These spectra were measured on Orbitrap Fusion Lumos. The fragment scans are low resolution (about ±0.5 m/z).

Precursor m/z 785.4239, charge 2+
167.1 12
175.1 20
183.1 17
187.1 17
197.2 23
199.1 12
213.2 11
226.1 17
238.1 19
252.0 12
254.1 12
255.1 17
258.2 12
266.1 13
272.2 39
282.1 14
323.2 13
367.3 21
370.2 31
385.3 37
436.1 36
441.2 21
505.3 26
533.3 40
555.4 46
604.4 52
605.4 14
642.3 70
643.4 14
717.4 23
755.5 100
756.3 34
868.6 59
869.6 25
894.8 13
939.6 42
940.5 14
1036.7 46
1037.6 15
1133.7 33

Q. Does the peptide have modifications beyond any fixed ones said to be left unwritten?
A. Yes. On the peptide: cyclisation to pyroglutamate on the N-terminus and phosphorylation on S5.

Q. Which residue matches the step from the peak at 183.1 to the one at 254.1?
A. A gap of 71.0 fits alanine (A), residue mass 71.0.

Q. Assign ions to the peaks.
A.
175.1  y(1) +R
272.2  y(2) +P
385.3  y(3) +L
555.4  y(5) +GL
642.3  y(6) +S
755.5  y(7) +L
868.6  y(8) +L
939.6  y(9) +A
1036.7  y(10) +P
183.1  b(2) +(pyro)-QA
254.1  b(3) +A
367.3  b(4) +L
255.1  y(2)-NH3
436.1  b(5)-H3PO4
533.3  b(6)-H3PO4
604.4  b(7)-H3PO4
717.4  b(8)-H3PO4
226.1  a(3)
605.4  b(7)-H3PO4 isotope
643.4  y(6) isotope
869.6  y(8) isotope
940.5  y(9) isotope
1037.6  y(10) isotope

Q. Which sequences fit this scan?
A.
  (pyro)-QAALS(ph)PALLSGLLPR (confident)

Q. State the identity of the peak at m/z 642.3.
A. The peak at m/z 642.3 is assigned to y(6), which represents the last 6 residues (SGLLPR), charge 1+.

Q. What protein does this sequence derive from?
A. DENN domain-containing protein 1A (Dennd1a, Q8K382), residues 746 to 760.